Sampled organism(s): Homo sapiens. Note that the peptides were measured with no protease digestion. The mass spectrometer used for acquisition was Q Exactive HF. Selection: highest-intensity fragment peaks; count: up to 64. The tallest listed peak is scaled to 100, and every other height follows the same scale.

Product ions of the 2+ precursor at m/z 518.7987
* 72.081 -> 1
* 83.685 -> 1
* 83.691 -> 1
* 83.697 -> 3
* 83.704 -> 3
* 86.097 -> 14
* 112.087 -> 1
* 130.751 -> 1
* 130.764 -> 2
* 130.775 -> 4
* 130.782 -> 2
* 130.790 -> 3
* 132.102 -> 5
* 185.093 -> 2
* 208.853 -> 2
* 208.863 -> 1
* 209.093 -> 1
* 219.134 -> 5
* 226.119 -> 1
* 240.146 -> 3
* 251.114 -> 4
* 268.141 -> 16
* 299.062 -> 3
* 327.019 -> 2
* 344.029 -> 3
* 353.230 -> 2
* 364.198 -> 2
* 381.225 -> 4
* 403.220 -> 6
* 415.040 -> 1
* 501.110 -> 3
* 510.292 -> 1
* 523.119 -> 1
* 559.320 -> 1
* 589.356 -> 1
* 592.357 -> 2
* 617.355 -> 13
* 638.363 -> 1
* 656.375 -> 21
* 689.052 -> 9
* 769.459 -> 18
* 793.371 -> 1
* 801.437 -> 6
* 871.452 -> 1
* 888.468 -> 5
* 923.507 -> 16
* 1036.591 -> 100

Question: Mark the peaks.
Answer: y1 +L at 132.102, y2 +S at 219.134, y4 +PS at 403.220, y5 +R at 559.320, y6 +P at 656.375, y7 +L at 769.459, b2 +[Gln->pyro-Glu]-QR at 268.141, b3 +L at 381.225, y6-H2O at 638.363, b2-NH3 at 251.114, b3-NH3 at 364.198, b5-NH3 at 617.355, b7-NH3 at 801.437, b8-NH3 at 888.468, a2 at 240.146, a3 at 353.230, precursor at 1036.591, internal PS at 185.093, imm(L/I) at 86.097, imm(R-NH3) at 112.087

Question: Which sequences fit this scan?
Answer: [Gln->pyro-Glu]-QRLPRPSSL, 99%